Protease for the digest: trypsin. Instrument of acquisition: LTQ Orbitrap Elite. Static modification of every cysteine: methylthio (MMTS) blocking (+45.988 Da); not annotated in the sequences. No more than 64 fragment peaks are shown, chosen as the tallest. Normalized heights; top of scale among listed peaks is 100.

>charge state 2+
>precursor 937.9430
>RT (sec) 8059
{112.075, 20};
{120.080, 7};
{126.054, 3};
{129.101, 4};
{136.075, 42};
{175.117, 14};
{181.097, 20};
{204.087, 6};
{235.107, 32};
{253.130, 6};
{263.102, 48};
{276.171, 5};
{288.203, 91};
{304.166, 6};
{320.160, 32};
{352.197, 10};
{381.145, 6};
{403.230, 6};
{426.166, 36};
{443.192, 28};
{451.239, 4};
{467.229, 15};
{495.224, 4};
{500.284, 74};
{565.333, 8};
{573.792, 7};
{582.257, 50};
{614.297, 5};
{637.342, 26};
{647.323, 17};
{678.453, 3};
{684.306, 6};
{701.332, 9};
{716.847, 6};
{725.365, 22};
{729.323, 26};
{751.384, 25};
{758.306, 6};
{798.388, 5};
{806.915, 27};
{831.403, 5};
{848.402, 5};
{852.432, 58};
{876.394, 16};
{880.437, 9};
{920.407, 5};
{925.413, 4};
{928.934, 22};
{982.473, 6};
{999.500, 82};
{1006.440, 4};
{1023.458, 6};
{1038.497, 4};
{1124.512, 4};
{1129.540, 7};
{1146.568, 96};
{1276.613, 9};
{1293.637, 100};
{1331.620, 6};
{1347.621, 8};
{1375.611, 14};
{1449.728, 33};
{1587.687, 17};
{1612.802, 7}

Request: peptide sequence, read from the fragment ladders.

The precursor sits at m/z 937.9430 with charge 2+, so the neutral mass is 1873.871 Da.

y-ion ladder, read starting at the C-terminus, from H2O plus a proton (19.018):
y1 175.117: +156.099 = R
y2 288.203: +113.086 = L/I
y3 403.230: +115.027 = D
y4 500.284: +97.054 = P
y5 637.342: +137.058 = H
y6 751.384: +114.042 = N
y7 852.432: +101.048 = T
y8 999.500: +147.068 = F
y9 1146.568: +147.068 = F
y10 1293.637: +147.069 = F
y ion 1449.728: +156.091 = possibly R, or G + V
y ion 1612.802: +163.074 = Y
From the final y ion to the full peptide (MH+): 262.08 = possibly C(+45.99) + L/I, or D + F, or D + M(+15.99), or M + M

Series: b; read from: N-terminus; start: a proton (1.007):
b2 263.102: +262.095 = possibly C(+45.99) + L/I, or D + F, or M + M
b3 426.166: +163.064 = Y
b ion 582.257: +156.091 = possibly R, or G + V
b ion 729.323: +147.066 = F
b ion 876.394: +147.071 = F
b ion 1023.458: +147.064 = F
b ion 1124.512: +101.054 = T
b ion 1375.611: +251.099 = possibly H + N
b ion 1587.687: +212.076 = possibly D + P
From the end of the b ladder to the whole peptide (MH+, less water): 269.18 = possibly L/I + R

Reading, N- to C-terminus: (262.095 Da)Y(156.091 Da)FFFTNHPDLR (unresolved stretches are given as masses). Each L may be isoleucine.

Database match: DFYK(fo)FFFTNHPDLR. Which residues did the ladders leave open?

262.095: DF, 262.095 by calculation
156.091: K(fo), 156.090 by calculation
Whole peptide: calculated 1873.879 Da, measured 1873.871.

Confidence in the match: 0.90
Fragment ions: 1293.64 (y10); 1146.57 (y9); 288.20 (y2); 999.50 (y8); 500.28 (y4); 852.43 (y7); 582.26 (b4); 263.10 (b2); 136.08 (Imm-Y); 426.17 (b3); 1449.73 (y11); 235.11 (a2); 320.16 (YK(fo) internal); 729.32 (b5); 637.34 (y5); 751.38 (y6); 725.37 (y11(2+)); 928.93 (p-18(2+)); 647.32 (y10(2+)); 1587.69 (b12); 876.39 (b6); 467.23 (FYK(fo) internal); 1375.61 (b10); 175.12 (y1); 1276.61 (y10-17); 701.33 (a5); 880.44 (y13(2+)); 1347.62 (a10); 120.08 (Imm-F); 573.79 (y9(2+)); 1129.54 (y9-17); 1612.80 (y12); 1023.46 (b7); 403.23 (y3); 982.47 (y8-17); 304.17 (K(fo)F internal); 848.40 (a6); 798.39 (y12-17(2+)); 614.30 (FYK(fo)F internal); 276.17 (K(fo)F-28 internal); 1006.44 (b7-17); 1124.51 (b8)